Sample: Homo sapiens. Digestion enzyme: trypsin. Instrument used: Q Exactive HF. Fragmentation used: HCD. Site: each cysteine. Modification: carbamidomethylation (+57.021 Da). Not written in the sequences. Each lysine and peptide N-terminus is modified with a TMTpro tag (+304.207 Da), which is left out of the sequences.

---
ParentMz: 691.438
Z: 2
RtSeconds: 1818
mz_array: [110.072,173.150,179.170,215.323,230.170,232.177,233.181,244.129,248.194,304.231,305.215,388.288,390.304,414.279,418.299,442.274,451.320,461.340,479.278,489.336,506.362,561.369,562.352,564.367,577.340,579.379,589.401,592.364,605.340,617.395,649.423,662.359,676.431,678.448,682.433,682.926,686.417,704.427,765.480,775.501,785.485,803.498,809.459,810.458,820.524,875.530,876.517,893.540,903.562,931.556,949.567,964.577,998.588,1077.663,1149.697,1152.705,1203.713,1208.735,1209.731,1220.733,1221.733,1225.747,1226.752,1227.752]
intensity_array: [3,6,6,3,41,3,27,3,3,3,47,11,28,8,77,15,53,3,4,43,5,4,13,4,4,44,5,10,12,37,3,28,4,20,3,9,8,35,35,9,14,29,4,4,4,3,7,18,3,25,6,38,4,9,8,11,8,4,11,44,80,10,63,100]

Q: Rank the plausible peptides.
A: LAQSVQK (99%)

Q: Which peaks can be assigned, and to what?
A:
  305.22 cleaved tag
  390.30 a1
  418.30 b1
  451.32 y1
  461.34 a2
  489.34 b2
  561.37 y2-H2O
  562.35 y2-NH3
  579.38 y2
  589.40 a3
  617.40 b3
  676.43 a4
  678.45 y3
  682.43 parent-H2O^2
  682.93 parent-NH3^2
  686.42 b4-H2O
  704.43 b4
  765.48 y4
  775.50 a5
  785.49 b5-H2O
  803.50 b5
  875.53 y5-H2O
  876.52 y5-NH3
  893.54 y5
  903.56 a6
  931.56 b6
  964.58 y6

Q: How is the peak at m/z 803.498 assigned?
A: The peak at m/z 803.498 is the ion b5, which here means the first 5 residues (LAQSV), charge 1+.

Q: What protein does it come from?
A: Hypoxia up-regulated protein 1 (HYOU1, Q9Y4L1), residues 716 to 722.

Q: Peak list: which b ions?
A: b1, b2, b3, b4, b5 and b6.